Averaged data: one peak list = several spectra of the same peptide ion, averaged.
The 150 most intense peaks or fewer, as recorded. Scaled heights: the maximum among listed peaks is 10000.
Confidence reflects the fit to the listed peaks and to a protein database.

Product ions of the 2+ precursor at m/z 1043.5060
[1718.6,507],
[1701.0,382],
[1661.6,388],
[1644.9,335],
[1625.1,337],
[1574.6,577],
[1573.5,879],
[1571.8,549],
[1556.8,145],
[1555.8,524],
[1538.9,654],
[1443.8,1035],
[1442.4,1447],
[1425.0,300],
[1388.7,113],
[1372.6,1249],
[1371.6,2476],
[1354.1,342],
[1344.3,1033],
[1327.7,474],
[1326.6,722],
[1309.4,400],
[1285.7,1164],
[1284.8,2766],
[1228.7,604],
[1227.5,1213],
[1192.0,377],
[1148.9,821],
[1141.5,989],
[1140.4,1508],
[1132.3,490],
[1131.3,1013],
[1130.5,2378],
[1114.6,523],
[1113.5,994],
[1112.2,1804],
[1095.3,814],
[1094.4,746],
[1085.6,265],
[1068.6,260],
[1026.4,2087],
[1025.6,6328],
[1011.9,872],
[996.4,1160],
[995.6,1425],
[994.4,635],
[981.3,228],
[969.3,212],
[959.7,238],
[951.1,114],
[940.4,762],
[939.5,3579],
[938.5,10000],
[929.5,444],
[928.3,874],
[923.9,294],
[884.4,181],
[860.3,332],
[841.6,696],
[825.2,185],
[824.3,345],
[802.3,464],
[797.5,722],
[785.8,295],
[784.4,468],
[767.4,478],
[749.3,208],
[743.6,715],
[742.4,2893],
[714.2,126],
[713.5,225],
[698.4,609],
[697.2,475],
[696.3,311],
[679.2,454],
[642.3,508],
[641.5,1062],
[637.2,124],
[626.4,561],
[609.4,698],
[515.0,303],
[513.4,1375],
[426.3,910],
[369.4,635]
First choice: LGTENEASGSTTPVTQSGPPR [99%]
Calculated mass: 2084.9974 Da
From protein: UBX domain-containing protein 3 (ubx3, Q9UT81)
Position in protein: 179-199
Order not shown by the fragments: L1-N5, G9-S10, G18-R21
Matched peaks: y9 at 938.5, y9 isotope at 939.5, y7 at 742.4, y13 at 1284.8, y14 at 1371.6, b12-H2O at 1130.5, y11 at 1140.4, y15 at 1442.4, y5 at 513.4, y14 isotope at 1372.6, y12 or b13-H2O at 1227.5, y13 isotope at 1285.7, y6 at 641.5, b12-H2O isotope at 1131.3, y11 isotope at 1141.5, y4 at 426.3, b16 at 1573.5, b10-H2O at 928.3, b14-H2O at 1326.6, y7 isotope at 743.6, y8 at 841.6, b7-NH3 at 698.4, b16 isotope at 1574.6, b6-H2O at 626.4, y16 at 1571.8, b16-H2O at 1555.8, b7-H2O at 697.2, b8-H2O at 784.4, b8 at 802.3, y8-NH3 at 824.3, y8-NH3 isotope at 825.2

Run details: Sample species: Schizosaccharomyces pombe. Ions fragmented via CID. Fragments were measured at unit resolution, so match them within 0.5 m/z.